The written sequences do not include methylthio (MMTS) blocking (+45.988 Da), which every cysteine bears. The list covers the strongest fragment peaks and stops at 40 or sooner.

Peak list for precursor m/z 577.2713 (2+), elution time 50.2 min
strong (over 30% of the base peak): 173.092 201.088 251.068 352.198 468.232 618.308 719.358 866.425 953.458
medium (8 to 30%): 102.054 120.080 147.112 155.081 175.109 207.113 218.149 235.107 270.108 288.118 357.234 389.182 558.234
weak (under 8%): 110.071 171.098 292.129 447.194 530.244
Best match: AESFTADDVAK
Est. probability: 0.99
Modified residues: none; Elemental formula: C49H76N12O20; Monoisotopic mass: 1152.5299 Da; Error: -1.6 ppm; Bonds covered: 6 of 10; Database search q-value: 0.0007; Source protein: Myoglobin-1 (myb-1, G3C8V8); Position in protein: 68-78; Organism: Heligmosomoides polygyrus; Order taken from the database: A1-E2, A6-V9
Fragment ions: 147.112: y1 | 218.149: y2 | 618.308: y6 | 719.358: y7 | 866.425: y8 | 953.458: y9 | 201.088: b2 | 288.118: b3 | 530.244: y5-17 | 270.108: b3-18 | 173.092: a2 | 207.113: internal SF-28 | 235.107: internal SF | 102.054: immonium E | 120.080: immonium F

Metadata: The sample was sourced from Heligmosomoides polygyrus bakeri. Digestion was done with trypsin. Recorded on LTQ Orbitrap Elite.